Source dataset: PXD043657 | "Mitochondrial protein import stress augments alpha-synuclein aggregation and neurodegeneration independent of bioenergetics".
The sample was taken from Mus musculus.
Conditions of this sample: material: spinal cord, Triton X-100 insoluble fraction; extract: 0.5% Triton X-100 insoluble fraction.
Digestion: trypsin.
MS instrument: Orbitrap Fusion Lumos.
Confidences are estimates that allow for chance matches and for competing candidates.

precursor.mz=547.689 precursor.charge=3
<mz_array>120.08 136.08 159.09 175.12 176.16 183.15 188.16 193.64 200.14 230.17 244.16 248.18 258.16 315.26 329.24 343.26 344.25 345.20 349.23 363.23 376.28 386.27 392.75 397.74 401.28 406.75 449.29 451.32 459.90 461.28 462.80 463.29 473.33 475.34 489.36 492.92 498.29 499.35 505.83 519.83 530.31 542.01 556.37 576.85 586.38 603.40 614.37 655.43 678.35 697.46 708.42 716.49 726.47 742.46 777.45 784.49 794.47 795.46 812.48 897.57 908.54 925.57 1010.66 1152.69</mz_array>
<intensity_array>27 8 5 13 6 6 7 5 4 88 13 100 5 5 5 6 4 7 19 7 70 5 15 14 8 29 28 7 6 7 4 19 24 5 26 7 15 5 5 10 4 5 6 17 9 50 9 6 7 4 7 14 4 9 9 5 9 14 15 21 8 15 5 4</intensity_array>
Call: [TMT6plex]-REPLSLINLK[TMT6plex]
Confidence: 99%
Chemical formula: C69[13C]8H135N17[15N]2O19
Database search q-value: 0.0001
Protein: Serine/threonine-protein phosphatase PGAM5, mitochondrial (Pgam5, Q8BX10)
Position in protein: 64-73
Measured neutral mass: 1640.045 Da
Stretches of unproven order: P3-L4
Marked peaks: 193.64 -> b1++, 230.17 -> cleaved tag, 258.16 -> b2++, 363.23 -> b4++, 376.28 -> y1, 386.27 -> b1, 397.74 -> b5-H2O++, 406.75 -> b5++, 463.29 -> b6++, 489.36 -> y2, 498.29 -> b2-NH3, 519.83 -> b7++, 542.01 -> precursor-NH3+++, 576.85 -> b8++, 586.38 -> y3-NH3, 603.40 -> y3, 708.42 -> b4-NH3, 716.49 -> y4, 784.49 -> a5, 794.47 -> b5-H2O, 795.46 -> b5-NH3, 812.48 -> b5, 897.57 -> a6, 908.54 -> b6-NH3, 925.57 -> b6, 1152.69 -> b8